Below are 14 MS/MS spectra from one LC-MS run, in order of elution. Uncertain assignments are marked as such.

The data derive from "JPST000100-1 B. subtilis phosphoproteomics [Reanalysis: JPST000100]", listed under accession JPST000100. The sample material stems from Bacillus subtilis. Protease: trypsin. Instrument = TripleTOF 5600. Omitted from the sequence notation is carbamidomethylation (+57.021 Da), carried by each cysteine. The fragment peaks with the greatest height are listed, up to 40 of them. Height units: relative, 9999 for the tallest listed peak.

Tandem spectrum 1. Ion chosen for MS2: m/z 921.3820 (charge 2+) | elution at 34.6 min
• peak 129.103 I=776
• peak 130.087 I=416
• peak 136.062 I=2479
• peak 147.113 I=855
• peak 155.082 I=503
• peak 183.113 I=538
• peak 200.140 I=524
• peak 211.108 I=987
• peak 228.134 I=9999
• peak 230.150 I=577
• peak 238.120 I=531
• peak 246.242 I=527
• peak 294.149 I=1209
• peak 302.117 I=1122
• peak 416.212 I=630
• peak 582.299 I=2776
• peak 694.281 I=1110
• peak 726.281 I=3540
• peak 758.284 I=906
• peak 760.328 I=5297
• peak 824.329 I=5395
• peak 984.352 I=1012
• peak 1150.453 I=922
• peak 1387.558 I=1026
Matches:
* LNVPGM[+15.9949]TECPSCGEM[+15.9949]K | good
Neutral mass: 1840.749 Da
Peak annotations:
• peak 129.103 I=776 "y1-H2O"
• peak 130.087 I=416 "y1-NH3"
• peak 136.062 I=2479 "unassigned"
• peak 147.113 I=855 "y1"
• peak 155.082 I=503 "internal PG"
• peak 183.113 I=538 "unassigned"
• peak 200.140 I=524 "a2"
• peak 211.108 I=987 "b2-NH3"
• peak 228.134 I=9999 "b2"
• peak 230.150 I=577 "y2-CH4SO"
• peak 238.120 I=531 "unassigned"
• peak 246.242 I=527 "unassigned"
• peak 294.149 I=1209 "y2"
• peak 302.117 I=1122 "internal PGM[+15.9949]"
• peak 416.212 I=630 "y4-CH4SO"
• peak 582.299 I=2776 "unassigned"
• peak 694.281 I=1110 "unassigned"
• peak 726.281 I=3540 "y13-CH4SO++"
• peak 758.284 I=906 "y13++"
• peak 760.328 I=5297 "y7-CH4SO"
• peak 824.329 I=5395 "y7"
• peak 984.352 I=1012 "y8"
• peak 1150.453 I=922 "y10-CH4SO"
• peak 1387.558 I=1026 "unassigned"

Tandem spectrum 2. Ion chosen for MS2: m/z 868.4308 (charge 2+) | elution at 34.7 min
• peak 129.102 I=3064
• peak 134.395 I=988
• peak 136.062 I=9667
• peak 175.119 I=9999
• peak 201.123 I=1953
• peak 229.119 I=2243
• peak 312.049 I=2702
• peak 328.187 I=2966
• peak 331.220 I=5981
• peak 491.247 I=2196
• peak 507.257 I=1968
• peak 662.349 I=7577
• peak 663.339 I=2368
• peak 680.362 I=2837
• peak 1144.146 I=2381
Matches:
* DIVYIEHADHPDRR | good
Neutral mass: 1734.847 Da
Peak annotations:
• peak 129.102 I=3064 "unassigned"
• peak 134.395 I=988 "unassigned"
• peak 136.062 I=9667 "unassigned"
• peak 175.119 I=9999 "y1"
• peak 201.123 I=1953 "a2"
• peak 229.119 I=2243 "b2"
• peak 312.049 I=2702 "unassigned"
• peak 328.187 I=2966 "b3"
• peak 331.220 I=5981 "y2"
• peak 491.247 I=2196 "b4"
• peak 507.257 I=1968 "unassigned"
• peak 662.349 I=7577 "y5-H2O"
• peak 663.339 I=2368 "y5-NH3"
• peak 680.362 I=2837 "y5"
• peak 1144.146 I=2381 "unassigned"

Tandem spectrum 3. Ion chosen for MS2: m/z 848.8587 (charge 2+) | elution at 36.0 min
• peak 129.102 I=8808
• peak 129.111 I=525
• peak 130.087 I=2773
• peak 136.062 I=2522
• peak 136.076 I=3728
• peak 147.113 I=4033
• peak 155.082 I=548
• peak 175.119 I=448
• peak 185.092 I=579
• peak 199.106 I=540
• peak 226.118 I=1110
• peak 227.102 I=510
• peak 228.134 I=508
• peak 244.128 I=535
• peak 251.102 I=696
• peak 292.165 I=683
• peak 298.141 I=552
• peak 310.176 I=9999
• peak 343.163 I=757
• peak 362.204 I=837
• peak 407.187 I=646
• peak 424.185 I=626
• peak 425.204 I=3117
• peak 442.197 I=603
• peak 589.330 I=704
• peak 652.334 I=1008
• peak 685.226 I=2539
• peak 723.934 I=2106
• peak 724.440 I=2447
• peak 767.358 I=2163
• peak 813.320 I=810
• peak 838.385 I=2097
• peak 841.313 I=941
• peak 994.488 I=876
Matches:
* ESDKY[+79.9663]GVADNIDYK | tentative
* ES[+79.9663]DKYGVADNIDYK | tentative
Neutral mass: 1695.703 Da
Peak annotations under the best match:
• peak 129.102 I=8808 "y1-H2O"
• peak 129.111 I=525 "unassigned"
• peak 130.087 I=2773 "y1-NH3"
• peak 136.062 I=2522 "unassigned"
• peak 136.076 I=3728 "imm Y"
• peak 147.113 I=4033 "y1"
• peak 155.082 I=548 "unassigned"
• peak 175.119 I=448 "unassigned"
• peak 185.092 I=579 "unassigned"
• peak 199.106 I=540 "unassigned"
• peak 226.118 I=1110 "unassigned"
• peak 227.102 I=510 "unassigned"
• peak 228.134 I=508 "internal NI"
• peak 244.128 I=535 "internal DK"
• peak 251.102 I=696 "unassigned"
• peak 292.165 I=683 "y2-H2O"
• peak 298.141 I=552 "unassigned"
• peak 310.176 I=9999 "y2"
• peak 343.163 I=757 "internal DNI"
• peak 362.204 I=837 "unassigned"
• peak 407.187 I=646 "unassigned"
• peak 424.185 I=626 "unassigned"
• peak 425.204 I=3117 "y3"
• peak 442.197 I=603 "b4-H2O"
• peak 589.330 I=704 "unassigned"
• peak 652.334 I=1008 "y5"
• peak 685.226 I=2539 "b5-H2O"
• peak 723.934 I=2106 "unassigned"
• peak 724.440 I=2447 "unassigned"
• peak 767.358 I=2163 "y6"
• peak 813.320 I=810 "unassigned"
• peak 838.385 I=2097 "unassigned"
• peak 841.313 I=941 "b7-H2O"
• peak 994.488 I=876 "y9"

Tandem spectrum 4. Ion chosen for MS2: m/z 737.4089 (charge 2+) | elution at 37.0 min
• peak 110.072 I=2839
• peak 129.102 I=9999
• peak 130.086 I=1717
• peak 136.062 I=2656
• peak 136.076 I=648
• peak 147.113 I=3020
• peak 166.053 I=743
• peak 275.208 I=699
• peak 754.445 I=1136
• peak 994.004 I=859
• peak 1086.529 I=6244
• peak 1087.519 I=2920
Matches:
* RLLIEEGCDIKK | good
Neutral mass: 1472.803 Da
Peak annotations:
• peak 110.072 I=2839 "unassigned"
• peak 129.102 I=9999 "y1-H2O"
• peak 130.086 I=1717 "y1-NH3"
• peak 136.062 I=2656 "unassigned"
• peak 136.076 I=648 "unassigned"
• peak 147.113 I=3020 "y1"
• peak 166.053 I=743 "unassigned"
• peak 275.208 I=699 "y2"
• peak 754.445 I=1136 "b6"
• peak 994.004 I=859 "unassigned"
• peak 1086.529 I=6244 "b9"
• peak 1087.519 I=2920 "unassigned"

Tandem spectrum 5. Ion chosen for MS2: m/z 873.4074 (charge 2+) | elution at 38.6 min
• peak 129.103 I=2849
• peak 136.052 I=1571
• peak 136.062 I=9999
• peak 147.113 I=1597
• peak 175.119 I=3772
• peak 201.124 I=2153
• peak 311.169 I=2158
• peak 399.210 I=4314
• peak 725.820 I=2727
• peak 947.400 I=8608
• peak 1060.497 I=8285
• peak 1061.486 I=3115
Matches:
* VEQSELLCTATDSHR | good
Neutral mass: 1744.800 Da
Peak annotations:
• peak 129.103 I=2849 "unassigned"
• peak 136.052 I=1571 "unassigned"
• peak 136.062 I=9999 "unassigned"
• peak 147.113 I=1597 "unassigned"
• peak 175.119 I=3772 "y1"
• peak 201.124 I=2153 "a2"
• peak 311.169 I=2158 "unassigned"
• peak 399.210 I=4314 "y3"
• peak 725.820 I=2727 "unassigned"
• peak 947.400 I=8608 "y8"
• peak 1060.497 I=8285 "b9"
• peak 1061.486 I=3115 "unassigned"

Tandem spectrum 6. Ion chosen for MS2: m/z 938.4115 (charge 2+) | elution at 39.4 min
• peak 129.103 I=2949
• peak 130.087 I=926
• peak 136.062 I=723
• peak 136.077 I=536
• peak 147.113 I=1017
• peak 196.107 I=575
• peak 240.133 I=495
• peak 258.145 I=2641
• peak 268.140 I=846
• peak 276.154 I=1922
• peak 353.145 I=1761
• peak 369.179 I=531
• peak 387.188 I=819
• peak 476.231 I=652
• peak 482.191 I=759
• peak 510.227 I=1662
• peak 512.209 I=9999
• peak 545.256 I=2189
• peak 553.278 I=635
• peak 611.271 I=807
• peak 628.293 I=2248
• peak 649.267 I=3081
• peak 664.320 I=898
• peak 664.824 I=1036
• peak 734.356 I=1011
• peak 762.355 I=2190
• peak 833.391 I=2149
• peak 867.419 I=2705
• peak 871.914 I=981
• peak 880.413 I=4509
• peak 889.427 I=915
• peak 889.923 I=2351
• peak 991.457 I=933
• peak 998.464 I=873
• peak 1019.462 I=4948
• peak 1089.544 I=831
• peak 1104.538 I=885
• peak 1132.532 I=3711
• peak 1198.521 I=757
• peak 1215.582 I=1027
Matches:
* [-17.0265]-QREDHIAGEITS[+79.9663]AEEK | fair
* [-17.0265]-QREDHIAGEIT[+79.9663]SAEEK | speculative
Neutral mass: 1874.808 Da
Peak annotations under the best match:
• peak 129.103 I=2949 "y1-H2O"
• peak 130.087 I=926 "y1-NH3"
• peak 136.062 I=723 "unassigned"
• peak 136.077 I=536 "unassigned"
• peak 147.113 I=1017 "y1"
• peak 196.107 I=575 "unassigned"
• peak 240.133 I=495 "unassigned"
• peak 258.145 I=2641 "y2-H2O"
• peak 268.140 I=846 "b2"
• peak 276.154 I=1922 "y2"
• peak 353.145 I=1761 "unassigned"
• peak 369.179 I=531 "unassigned"
• peak 387.188 I=819 "y3-H2O"
• peak 476.231 I=652 "y4"
• peak 482.191 I=759 "unassigned"
• peak 510.227 I=1662 "b9++"
• peak 512.209 I=9999 "b4"
• peak 545.256 I=2189 "y5-H3PO4"
• peak 553.278 I=635 "unassigned"
• peak 611.271 I=807 "unassigned"
• peak 628.293 I=2248 "unassigned"
• peak 649.267 I=3081 "b5"
• peak 664.320 I=898 "unassigned"
• peak 664.824 I=1036 "unassigned"
• peak 734.356 I=1011 "a6"
• peak 762.355 I=2190 "b6"
• peak 833.391 I=2149 "b7"
• peak 867.419 I=2705 "unassigned"
• peak 871.914 I=981 "unassigned"
• peak 880.413 I=4509 "unassigned"
• peak 889.427 I=915 "p-H3PO4++"
• peak 889.923 I=2351 "unassigned"
• peak 991.457 I=933 "a9"
• peak 998.464 I=873 "unassigned"
• peak 1019.462 I=4948 "b9"
• peak 1089.544 I=831 "unassigned"
• peak 1104.538 I=885 "a10"
• peak 1132.532 I=3711 "b10"
• peak 1198.521 I=757 "unassigned"
• peak 1215.582 I=1027 "b11-H2O"

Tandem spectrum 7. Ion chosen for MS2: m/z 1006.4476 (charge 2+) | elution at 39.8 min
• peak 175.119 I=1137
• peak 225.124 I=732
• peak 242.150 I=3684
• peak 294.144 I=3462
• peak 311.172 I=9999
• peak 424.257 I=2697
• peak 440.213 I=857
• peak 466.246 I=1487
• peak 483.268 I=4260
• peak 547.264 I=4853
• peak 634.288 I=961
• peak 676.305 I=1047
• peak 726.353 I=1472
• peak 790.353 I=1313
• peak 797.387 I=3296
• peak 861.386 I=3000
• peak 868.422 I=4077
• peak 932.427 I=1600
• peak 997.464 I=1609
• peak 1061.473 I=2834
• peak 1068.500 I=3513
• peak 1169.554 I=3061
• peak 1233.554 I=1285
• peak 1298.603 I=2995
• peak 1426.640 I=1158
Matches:
* LQS[+79.9663]LQETAEAANEPM[+15.9949]QR | good
Neutral mass: 2010.881 Da
Peak annotations:
• peak 175.119 I=1137 "y1"
• peak 225.124 I=732 "b2-NH3"
• peak 242.150 I=3684 "b2"
• peak 294.144 I=3462 "unassigned"
• peak 311.172 I=9999 "b3-H3PO4"
• peak 424.257 I=2697 "b4-H3PO4"
• peak 440.213 I=857 "unassigned"
• peak 466.246 I=1487 "unassigned"
• peak 483.268 I=4260 "y4-CH4SO"
• peak 547.264 I=4853 "y4"
• peak 634.288 I=961 "unassigned"
• peak 676.305 I=1047 "y5"
• peak 726.353 I=1472 "y6-CH4SO"
• peak 790.353 I=1313 "y6"
• peak 797.387 I=3296 "y7-CH4SO"
• peak 861.386 I=3000 "y7"
• peak 868.422 I=4077 "unassigned"
• peak 932.427 I=1600 "y8"
• peak 997.464 I=1609 "unassigned"
• peak 1061.473 I=2834 "y9"
• peak 1068.500 I=3513 "unassigned"
• peak 1169.554 I=3061 "y11-CH4SO"
• peak 1233.554 I=1285 "y11"
• peak 1298.603 I=2995 "y12-CH4SO"
• peak 1426.640 I=1158 "unassigned"

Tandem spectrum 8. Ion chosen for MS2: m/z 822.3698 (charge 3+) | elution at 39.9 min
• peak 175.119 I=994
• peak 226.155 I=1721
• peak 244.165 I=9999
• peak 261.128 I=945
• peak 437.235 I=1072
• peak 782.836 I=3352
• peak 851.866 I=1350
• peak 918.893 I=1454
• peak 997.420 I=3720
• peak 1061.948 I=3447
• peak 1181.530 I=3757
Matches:
* SNTQGRGTFTMHMDHYEEVPK | good
Neutral mass: 2464.088 Da
Peak annotations:
• peak 175.119 I=994 "unassigned"
• peak 226.155 I=1721 "y2-H2O"
• peak 244.165 I=9999 "y2"
• peak 261.128 I=945 "unassigned"
• peak 437.235 I=1072 "unassigned"
• peak 782.836 I=3352 "b14++"
• peak 851.866 I=1350 "unassigned"
• peak 918.893 I=1454 "unassigned"
• peak 997.420 I=3720 "b17++"
• peak 1061.948 I=3447 "b18++"
• peak 1181.530 I=3757 "b11"

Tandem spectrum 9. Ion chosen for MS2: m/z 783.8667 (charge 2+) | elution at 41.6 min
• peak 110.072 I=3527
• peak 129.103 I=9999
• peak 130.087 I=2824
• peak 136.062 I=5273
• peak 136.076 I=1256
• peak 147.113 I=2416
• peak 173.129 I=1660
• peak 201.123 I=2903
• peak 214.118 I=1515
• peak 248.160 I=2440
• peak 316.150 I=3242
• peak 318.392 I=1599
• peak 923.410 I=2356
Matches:
* ISDLSQSESGWETK | good
Neutral mass: 1565.719 Da
Peak annotations:
• peak 110.072 I=3527 "unassigned"
• peak 129.103 I=9999 "y1-H2O"
• peak 130.087 I=2824 "y1-NH3"
• peak 136.062 I=5273 "unassigned"
• peak 136.076 I=1256 "unassigned"
• peak 147.113 I=2416 "y1"
• peak 173.129 I=1660 "a2"
• peak 201.123 I=2903 "b2"
• peak 214.118 I=1515 "unassigned"
• peak 248.160 I=2440 "y2"
• peak 316.150 I=3242 "b3"
• peak 318.392 I=1599 "unassigned"
• peak 923.410 I=2356 "y8"

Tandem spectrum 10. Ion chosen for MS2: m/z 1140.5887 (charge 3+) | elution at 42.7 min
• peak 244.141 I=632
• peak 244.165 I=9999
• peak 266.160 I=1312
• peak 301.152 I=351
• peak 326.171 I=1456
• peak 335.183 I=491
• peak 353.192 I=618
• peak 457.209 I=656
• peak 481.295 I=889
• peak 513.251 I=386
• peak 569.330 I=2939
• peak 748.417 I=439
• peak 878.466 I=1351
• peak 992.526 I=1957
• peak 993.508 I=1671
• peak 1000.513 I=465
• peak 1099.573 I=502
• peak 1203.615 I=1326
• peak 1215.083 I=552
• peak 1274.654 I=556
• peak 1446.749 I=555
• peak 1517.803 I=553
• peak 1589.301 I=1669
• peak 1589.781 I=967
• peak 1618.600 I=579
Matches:
* KHSKPTQANPQGGISNQEAPIHVSNVMPLDPK | good
Neutral mass: 3418.744 Da
Peak annotations:
• peak 244.141 I=632 "unassigned"
• peak 244.165 I=9999 "y2"
• peak 266.160 I=1312 "b2"
• peak 301.152 I=351 "unassigned"
• peak 326.171 I=1456 "internal PLD"
• peak 335.183 I=491 "b3-H2O"
• peak 353.192 I=618 "b3"
• peak 457.209 I=656 "internal MPLD"
• peak 481.295 I=889 "b4"
• peak 513.251 I=386 "unassigned"
• peak 569.330 I=2939 "y5"
• peak 748.417 I=439 "unassigned"
• peak 878.466 I=1351 "unassigned"
• peak 992.526 I=1957 "b9"
• peak 993.508 I=1671 "unassigned"
• peak 1000.513 I=465 "y9"
• peak 1099.573 I=502 "y10"
• peak 1203.615 I=1326 "unassigned"
• peak 1215.083 I=552 "unassigned"
• peak 1274.654 I=556 "b12"
• peak 1446.749 I=555 "y13"
• peak 1517.803 I=553 "y14"
• peak 1589.301 I=1669 "unassigned"
• peak 1589.781 I=967 "unassigned"
• peak 1618.600 I=579 "unassigned"

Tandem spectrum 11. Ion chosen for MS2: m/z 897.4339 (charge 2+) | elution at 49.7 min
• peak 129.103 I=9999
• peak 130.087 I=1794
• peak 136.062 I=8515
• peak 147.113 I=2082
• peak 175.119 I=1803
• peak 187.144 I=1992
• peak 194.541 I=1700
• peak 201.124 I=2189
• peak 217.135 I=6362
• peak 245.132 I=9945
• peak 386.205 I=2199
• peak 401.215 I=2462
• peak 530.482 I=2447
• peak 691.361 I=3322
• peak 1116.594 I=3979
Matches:
* MLICCPTNITSVEQK | good
Neutral mass: 1792.853 Da
Peak annotations:
• peak 129.103 I=9999 "y1-H2O"
• peak 130.087 I=1794 "y1-NH3"
• peak 136.062 I=8515 "unassigned"
• peak 147.113 I=2082 "y1"
• peak 175.119 I=1803 "unassigned"
• peak 187.144 I=1992 "unassigned"
• peak 194.541 I=1700 "unassigned"
• peak 201.124 I=2189 "unassigned"
• peak 217.135 I=6362 "a2"
• peak 245.132 I=9945 "b2"
• peak 386.205 I=2199 "y3-H2O"
• peak 401.215 I=2462 "unassigned"
• peak 530.482 I=2447 "unassigned"
• peak 691.361 I=3322 "y6"
• peak 1116.594 I=3979 "y10"

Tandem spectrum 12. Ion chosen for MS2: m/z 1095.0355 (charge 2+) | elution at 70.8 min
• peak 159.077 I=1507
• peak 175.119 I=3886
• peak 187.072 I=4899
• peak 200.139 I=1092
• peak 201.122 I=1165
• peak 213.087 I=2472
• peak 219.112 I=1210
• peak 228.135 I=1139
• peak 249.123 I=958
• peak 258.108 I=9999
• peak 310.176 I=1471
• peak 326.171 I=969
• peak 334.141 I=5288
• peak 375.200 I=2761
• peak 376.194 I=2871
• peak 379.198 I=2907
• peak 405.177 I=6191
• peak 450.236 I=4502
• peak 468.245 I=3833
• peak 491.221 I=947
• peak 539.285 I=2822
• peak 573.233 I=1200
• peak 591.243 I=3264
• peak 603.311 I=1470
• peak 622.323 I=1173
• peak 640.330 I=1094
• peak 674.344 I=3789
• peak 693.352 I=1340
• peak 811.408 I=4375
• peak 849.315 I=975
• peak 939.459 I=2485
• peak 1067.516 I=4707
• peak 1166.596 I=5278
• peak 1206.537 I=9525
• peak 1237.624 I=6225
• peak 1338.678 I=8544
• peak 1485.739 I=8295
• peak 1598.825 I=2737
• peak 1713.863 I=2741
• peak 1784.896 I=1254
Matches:
* DAAFADIFTAVQQHAVEAER | firm
Neutral mass: 2188.056 Da
Peak annotations:
• peak 159.077 I=1507 "a2"
• peak 175.119 I=3886 "y1"
• peak 187.072 I=4899 "b2"
• peak 200.139 I=1092 "internal VQ-CO"
• peak 201.122 I=1165 "unassigned"
• peak 213.087 I=2472 "unassigned"
• peak 219.112 I=1210 "internal AF"
• peak 228.135 I=1139 "internal VQ"
• peak 249.123 I=958 "internal FT"
• peak 258.108 I=9999 "b3"
• peak 310.176 I=1471 "unassigned"
• peak 326.171 I=969 "unassigned"
• peak 334.141 I=5288 "internal FAD"
• peak 375.200 I=2761 "y3"
• peak 376.194 I=2871 "unassigned"
• peak 379.198 I=2907 "unassigned"
• peak 405.177 I=6191 "b4"
• peak 450.236 I=4502 "unassigned"
• peak 468.245 I=3833 "unassigned"
• peak 491.221 I=947 "unassigned"
• peak 539.285 I=2822 "unassigned"
• peak 573.233 I=1200 "b6-H2O"
• peak 591.243 I=3264 "b6"
• peak 603.311 I=1470 "y5"
• peak 622.323 I=1173 "unassigned"
• peak 640.330 I=1094 "unassigned"
• peak 674.344 I=3789 "y6"
• peak 693.352 I=1340 "unassigned"
• peak 811.408 I=4375 "y7"
• peak 849.315 I=975 "unassigned"
• peak 939.459 I=2485 "y8"
• peak 1067.516 I=4707 "y9"
• peak 1166.596 I=5278 "y10"
• peak 1206.537 I=9525 "unassigned"
• peak 1237.624 I=6225 "y11"
• peak 1338.678 I=8544 "y12"
• peak 1485.739 I=8295 "y13"
• peak 1598.825 I=2737 "y14"
• peak 1713.863 I=2741 "y15"
• peak 1784.896 I=1254 "y16"

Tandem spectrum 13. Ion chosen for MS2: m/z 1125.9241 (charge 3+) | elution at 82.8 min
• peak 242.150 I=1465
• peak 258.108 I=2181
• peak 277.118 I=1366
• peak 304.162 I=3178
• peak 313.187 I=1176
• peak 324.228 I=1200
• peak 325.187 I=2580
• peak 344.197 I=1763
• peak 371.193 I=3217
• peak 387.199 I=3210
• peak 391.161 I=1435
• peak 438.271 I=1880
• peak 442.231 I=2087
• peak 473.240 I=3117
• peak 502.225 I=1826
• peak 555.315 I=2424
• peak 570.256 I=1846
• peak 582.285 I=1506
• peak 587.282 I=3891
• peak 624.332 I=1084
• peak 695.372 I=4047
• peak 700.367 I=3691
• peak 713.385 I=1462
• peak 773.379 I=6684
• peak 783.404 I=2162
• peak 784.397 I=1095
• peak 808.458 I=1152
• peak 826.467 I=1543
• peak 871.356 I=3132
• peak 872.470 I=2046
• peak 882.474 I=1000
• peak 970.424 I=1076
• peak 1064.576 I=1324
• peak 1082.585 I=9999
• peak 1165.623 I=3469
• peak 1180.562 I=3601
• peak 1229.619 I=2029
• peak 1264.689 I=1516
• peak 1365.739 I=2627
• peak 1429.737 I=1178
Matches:
* IALQELSAPLIPVFENITVM[+15.9949]PLVGTIDT[+79.9663]ER | good
Neutral mass: 3374.750 Da
Peak annotations:
• peak 242.150 I=1465 "internal LQ"
• peak 258.108 I=2181 "internal QE"
• peak 277.118 I=1366 "internal FE"
• peak 304.162 I=3178 "y2"
• peak 313.187 I=1176 "internal ALQ"
• peak 324.228 I=1200 "internal PLI"
• peak 325.187 I=2580 "unassigned"
• peak 344.197 I=1763 "internal PVF"
• peak 371.193 I=3217 "internal LQE"
• peak 387.199 I=3210 "y3-H3PO4"
• peak 391.161 I=1435 "internal FEN"
• peak 438.271 I=1880 "unassigned"
• peak 442.231 I=2087 "internal ALQE"
• peak 473.240 I=3117 "internal PVFE"
• peak 502.225 I=1826 "y4-H3PO4"
• peak 555.315 I=2424 "b5"
• peak 570.256 I=1846 "unassigned"
• peak 582.285 I=1506 "unassigned"
• peak 587.282 I=3891 "internal PVFEN"
• peak 624.332 I=1084 "unassigned"
• peak 695.372 I=4047 "unassigned"
• peak 700.367 I=3691 "internal PVFENI"
• peak 713.385 I=1462 "unassigned"
• peak 773.379 I=6684 "y7-H3PO4"
• peak 783.404 I=2162 "unassigned"
• peak 784.397 I=1095 "unassigned"
• peak 808.458 I=1152 "b8-H2O"
• peak 826.467 I=1543 "b8"
• peak 871.356 I=3132 "y7"
• peak 872.470 I=2046 "unassigned"
• peak 882.474 I=1000 "unassigned"
• peak 970.424 I=1076 "y8"
• peak 1064.576 I=1324 "unassigned"
• peak 1082.585 I=9999 "y10-H3PO4"
• peak 1165.623 I=3469 "unassigned"
• peak 1180.562 I=3601 "y10"
• peak 1229.619 I=2029 "y11-H3PO4"
• peak 1264.689 I=1516 "unassigned"
• peak 1365.739 I=2627 "unassigned"
• peak 1429.737 I=1178 "y13-H3PO4"

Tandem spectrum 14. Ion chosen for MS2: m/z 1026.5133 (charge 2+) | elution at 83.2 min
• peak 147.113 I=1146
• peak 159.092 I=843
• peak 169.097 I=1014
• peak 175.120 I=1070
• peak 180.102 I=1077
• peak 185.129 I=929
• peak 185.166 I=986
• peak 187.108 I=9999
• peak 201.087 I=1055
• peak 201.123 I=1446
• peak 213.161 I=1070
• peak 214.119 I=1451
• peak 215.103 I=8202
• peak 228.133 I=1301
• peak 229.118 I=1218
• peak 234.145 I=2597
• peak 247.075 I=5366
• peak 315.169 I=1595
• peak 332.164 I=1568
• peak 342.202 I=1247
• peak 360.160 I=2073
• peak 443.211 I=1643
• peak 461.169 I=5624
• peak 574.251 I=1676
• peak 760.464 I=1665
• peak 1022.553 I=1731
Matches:
* DVMDLLEDVDFSINVISK | good
Neutral mass: 2051.012 Da
Peak annotations:
• peak 147.113 I=1146 "y1"
• peak 159.092 I=843 "unassigned"
• peak 169.097 I=1014 "unassigned"
• peak 175.120 I=1070 "unassigned"
• peak 180.102 I=1077 "unassigned"
• peak 185.129 I=929 "unassigned"
• peak 185.166 I=986 "internal VI-CO"
• peak 187.108 I=9999 "a2"
• peak 201.087 I=1055 "unassigned"
• peak 201.123 I=1446 "internal SI"
• peak 213.161 I=1070 "internal VI"
• peak 214.119 I=1451 "internal NV"
• peak 215.103 I=8202 "b2"
• peak 228.133 I=1301 "internal IN"
• peak 229.118 I=1218 "internal DL"
• peak 234.145 I=2597 "y2"
• peak 247.075 I=5366 "internal MD"
• peak 315.169 I=1595 "internal SIN"
• peak 332.164 I=1568 "unassigned"
• peak 342.202 I=1247 "internal DLL"
• peak 360.160 I=2073 "internal MDL"
• peak 443.211 I=1643 "unassigned"
• peak 461.169 I=5624 "b4"
• peak 574.251 I=1676 "b5"
• peak 760.464 I=1665 "y7"
• peak 1022.553 I=1731 "y9"